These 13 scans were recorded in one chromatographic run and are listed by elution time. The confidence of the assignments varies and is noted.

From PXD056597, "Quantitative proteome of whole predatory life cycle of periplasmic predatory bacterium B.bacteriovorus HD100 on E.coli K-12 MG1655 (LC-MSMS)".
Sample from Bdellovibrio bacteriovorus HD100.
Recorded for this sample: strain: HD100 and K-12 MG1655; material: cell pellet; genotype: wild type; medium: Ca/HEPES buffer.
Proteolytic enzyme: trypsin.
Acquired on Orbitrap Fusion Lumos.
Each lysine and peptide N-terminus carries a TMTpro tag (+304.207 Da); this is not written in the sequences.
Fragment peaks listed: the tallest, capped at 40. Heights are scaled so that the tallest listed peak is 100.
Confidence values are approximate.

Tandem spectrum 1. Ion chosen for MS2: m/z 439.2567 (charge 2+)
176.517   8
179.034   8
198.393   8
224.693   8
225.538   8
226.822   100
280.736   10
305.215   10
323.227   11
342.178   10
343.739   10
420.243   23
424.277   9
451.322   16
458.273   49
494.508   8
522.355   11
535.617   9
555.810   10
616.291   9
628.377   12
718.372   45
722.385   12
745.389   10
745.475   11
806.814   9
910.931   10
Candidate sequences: no peptide assigned

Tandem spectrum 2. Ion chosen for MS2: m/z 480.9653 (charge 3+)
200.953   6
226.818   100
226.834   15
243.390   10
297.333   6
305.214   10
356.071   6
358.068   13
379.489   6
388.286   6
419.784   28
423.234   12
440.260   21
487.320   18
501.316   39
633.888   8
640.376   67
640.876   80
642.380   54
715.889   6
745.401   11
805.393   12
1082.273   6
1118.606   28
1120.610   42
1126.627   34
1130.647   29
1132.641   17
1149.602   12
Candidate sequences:
1. TKYPPAR (tentative, 45%)
Ion assignments: 440.260 = y4 | 419.784 = b2++ | 501.316 = b3++ | 633.888 = b6++ | 423.234 = y4-NH3 | 305.214 = cleaved tag

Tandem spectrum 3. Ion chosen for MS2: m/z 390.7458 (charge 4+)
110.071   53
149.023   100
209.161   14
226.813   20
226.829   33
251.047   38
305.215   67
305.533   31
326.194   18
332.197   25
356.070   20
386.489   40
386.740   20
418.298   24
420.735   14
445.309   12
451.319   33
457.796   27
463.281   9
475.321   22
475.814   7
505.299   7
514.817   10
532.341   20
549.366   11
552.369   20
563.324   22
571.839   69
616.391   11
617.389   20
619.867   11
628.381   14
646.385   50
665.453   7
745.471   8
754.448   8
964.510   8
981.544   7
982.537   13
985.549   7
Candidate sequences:
1. LGGNHGIKR (fair, 75%)
Ion assignments: 457.796 = y5++ | 305.533 = y5+++ | 514.817 = y6++ | 571.839 = y8++ | 418.298 = b1 | 475.321 = b2 | 532.341 = b3 | 646.385 = b4 | 420.735 = b6++ | 563.324 = y8-NH3++ | 386.489 = precursor-NH3++++ | 110.071 = immonium H | 305.215 = cleaved tag | 386.740 = precursor-NH3++++ iso1

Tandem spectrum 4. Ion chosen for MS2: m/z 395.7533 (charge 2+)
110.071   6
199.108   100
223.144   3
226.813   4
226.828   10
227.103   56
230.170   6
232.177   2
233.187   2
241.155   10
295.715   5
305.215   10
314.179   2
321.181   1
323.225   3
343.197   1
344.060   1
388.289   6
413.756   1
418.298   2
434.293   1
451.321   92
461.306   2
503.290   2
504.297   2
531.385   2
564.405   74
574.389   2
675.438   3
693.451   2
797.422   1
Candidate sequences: no peptide assigned

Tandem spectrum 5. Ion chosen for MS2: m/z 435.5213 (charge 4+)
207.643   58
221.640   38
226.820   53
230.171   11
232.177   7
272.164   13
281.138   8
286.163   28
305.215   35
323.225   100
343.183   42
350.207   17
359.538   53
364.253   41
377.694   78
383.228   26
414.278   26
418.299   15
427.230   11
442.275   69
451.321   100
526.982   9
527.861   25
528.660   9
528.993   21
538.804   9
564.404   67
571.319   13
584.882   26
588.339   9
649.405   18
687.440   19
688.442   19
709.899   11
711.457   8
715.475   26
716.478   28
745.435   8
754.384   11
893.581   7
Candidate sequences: unidentified

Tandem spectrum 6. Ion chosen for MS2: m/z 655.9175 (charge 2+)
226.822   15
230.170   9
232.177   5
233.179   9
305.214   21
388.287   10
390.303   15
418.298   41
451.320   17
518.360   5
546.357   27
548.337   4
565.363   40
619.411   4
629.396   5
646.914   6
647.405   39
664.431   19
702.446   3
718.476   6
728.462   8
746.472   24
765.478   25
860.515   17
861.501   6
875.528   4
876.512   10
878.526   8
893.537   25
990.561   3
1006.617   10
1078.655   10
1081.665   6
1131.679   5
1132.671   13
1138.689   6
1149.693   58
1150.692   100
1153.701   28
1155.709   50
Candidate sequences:
1. IQTAAAK (tentative, 50%)
Ion assignments: 451.320 = y1 | 664.431 = y4 | 765.478 = y5 | 893.537 = y6 | 418.298 = b1 | 546.357 = b2 | 647.405 = b3 | 860.515 = b6 | 875.528 = y6-H2O | 876.512 = y6-NH3 | 629.396 = b3-H2O | 390.303 = a1 | 518.360 = a2 | 619.411 = a3 | 646.914 = precursor-H2O++ | 305.214 = cleaved tag

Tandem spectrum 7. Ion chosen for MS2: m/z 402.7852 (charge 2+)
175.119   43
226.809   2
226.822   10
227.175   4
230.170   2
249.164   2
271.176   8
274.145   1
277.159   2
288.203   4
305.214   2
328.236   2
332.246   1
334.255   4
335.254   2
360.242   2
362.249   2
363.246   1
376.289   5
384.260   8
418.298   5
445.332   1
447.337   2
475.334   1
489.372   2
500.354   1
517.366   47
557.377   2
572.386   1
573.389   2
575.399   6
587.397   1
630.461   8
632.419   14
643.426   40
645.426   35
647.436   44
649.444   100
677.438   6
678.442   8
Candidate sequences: no reliable match

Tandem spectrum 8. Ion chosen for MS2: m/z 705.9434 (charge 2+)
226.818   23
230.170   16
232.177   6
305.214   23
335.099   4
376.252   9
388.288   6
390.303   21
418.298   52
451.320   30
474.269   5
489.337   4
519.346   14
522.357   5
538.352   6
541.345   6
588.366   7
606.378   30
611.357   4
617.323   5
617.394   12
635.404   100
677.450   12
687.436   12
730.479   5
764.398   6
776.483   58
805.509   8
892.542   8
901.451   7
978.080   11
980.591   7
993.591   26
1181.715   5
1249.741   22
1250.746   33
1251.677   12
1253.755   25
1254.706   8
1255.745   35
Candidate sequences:
1. ITSVAPSK (good, 90%)
Ion assignments: 451.320 = y1 | 538.352 = y2 | 635.404 = y3 | 805.509 = y5 | 892.542 = y6 | 993.591 = y7 | 418.298 = b1 | 519.346 = b2 | 606.378 = b3 | 776.483 = b5 | 617.394 = y3-H2O | 588.366 = b3-H2O | 687.436 = b4-H2O | 390.303 = a1 | 305.214 = cleaved tag

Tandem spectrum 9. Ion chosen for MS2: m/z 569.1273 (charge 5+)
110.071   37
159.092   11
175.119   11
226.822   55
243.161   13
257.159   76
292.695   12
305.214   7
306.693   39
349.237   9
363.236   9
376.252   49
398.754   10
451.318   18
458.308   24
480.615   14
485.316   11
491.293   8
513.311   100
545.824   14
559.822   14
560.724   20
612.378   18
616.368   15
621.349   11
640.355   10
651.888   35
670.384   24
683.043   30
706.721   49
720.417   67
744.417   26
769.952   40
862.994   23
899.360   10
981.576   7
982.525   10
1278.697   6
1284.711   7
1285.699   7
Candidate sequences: no reliable match

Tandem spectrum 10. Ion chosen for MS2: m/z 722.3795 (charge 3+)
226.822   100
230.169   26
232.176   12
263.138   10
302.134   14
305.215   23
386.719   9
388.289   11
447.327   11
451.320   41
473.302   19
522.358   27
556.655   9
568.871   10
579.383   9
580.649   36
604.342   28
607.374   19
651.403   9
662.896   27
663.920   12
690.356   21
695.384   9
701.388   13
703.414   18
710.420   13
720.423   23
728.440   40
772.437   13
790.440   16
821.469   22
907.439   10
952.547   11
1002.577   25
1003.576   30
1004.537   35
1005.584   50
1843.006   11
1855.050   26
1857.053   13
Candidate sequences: not identified

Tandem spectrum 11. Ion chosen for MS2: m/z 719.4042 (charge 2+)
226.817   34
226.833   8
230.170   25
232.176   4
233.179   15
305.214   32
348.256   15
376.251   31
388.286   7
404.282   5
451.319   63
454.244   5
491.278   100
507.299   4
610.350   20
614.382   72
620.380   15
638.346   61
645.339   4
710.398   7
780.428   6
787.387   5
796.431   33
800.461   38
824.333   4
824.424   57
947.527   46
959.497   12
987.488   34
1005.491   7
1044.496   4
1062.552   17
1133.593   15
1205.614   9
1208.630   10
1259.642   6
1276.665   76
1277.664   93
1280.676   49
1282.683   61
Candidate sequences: no confident match

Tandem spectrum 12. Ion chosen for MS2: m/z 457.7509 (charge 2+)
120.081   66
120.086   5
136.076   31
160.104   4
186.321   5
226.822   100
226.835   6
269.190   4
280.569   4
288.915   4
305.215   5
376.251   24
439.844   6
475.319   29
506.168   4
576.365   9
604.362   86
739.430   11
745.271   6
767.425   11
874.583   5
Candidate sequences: no reliable match

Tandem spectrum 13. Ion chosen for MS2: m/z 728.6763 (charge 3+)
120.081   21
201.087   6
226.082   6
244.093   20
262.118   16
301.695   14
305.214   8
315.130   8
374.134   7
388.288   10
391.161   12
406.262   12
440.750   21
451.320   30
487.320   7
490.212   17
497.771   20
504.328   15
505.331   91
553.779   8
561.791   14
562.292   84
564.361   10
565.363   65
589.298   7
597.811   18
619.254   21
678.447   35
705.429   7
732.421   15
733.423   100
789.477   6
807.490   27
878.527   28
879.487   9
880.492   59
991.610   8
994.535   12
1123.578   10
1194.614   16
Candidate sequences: no confident match
Seems to contain ions of: TVPMFNEALAELNK/3 at m/z 729.08, with 451.320 = y1 | 505.331 = b2 | 565.363 = y2 | 678.447 = y3 | 733.423 = b4 | 807.490 = y4 | 878.527 = y5 | 880.492 = b5 | 991.610 = y6 | 994.535 = b6 | 1123.578 = b7 | 1194.614 = b8